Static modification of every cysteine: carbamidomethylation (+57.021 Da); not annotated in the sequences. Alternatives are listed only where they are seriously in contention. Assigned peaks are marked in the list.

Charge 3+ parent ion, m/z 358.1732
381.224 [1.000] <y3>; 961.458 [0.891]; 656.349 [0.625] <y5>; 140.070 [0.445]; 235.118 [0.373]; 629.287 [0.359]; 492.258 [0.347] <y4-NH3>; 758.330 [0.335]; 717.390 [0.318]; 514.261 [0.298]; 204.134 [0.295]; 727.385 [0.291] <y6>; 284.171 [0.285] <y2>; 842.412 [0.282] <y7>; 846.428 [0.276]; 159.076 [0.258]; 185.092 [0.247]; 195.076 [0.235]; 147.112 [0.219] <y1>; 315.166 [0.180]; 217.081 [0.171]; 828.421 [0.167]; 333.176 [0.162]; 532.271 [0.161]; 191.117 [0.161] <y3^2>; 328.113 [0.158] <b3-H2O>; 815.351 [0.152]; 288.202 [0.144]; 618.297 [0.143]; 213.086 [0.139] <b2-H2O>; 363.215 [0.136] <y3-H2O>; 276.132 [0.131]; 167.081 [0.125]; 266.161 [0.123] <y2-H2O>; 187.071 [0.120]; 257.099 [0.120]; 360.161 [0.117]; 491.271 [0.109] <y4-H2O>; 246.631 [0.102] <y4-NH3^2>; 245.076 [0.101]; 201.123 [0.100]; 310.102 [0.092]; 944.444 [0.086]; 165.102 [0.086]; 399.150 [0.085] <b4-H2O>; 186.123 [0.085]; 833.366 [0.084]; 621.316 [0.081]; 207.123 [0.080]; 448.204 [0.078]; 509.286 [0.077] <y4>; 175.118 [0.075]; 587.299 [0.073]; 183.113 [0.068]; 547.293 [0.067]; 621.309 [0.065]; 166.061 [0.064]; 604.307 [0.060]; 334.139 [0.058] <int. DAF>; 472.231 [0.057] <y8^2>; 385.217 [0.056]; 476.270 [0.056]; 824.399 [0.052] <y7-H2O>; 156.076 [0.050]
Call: ETDAFQPHK
Match probability: 0.99
Modifications: none | Calculated mass: 1071.4985 Da | Error: -0.7 ppm | Cleavages seen: 8 of 8 | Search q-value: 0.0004 | Species: Homo sapiens | Measured neutral mass: 1071.498 Da

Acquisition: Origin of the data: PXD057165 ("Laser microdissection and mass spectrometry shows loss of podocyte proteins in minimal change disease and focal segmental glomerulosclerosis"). Species sampled: Homo sapiens. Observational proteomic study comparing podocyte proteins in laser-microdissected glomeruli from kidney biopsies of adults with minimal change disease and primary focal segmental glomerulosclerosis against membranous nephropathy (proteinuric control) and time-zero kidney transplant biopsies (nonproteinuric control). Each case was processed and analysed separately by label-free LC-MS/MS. Recorded for this sample: material: kidney glomeruli (laser-microdissected, FFPE biopsy); clinical group: membranous nephropathy. Digestion enzyme: trypsin. The instrument in this experiment was Q Exactive.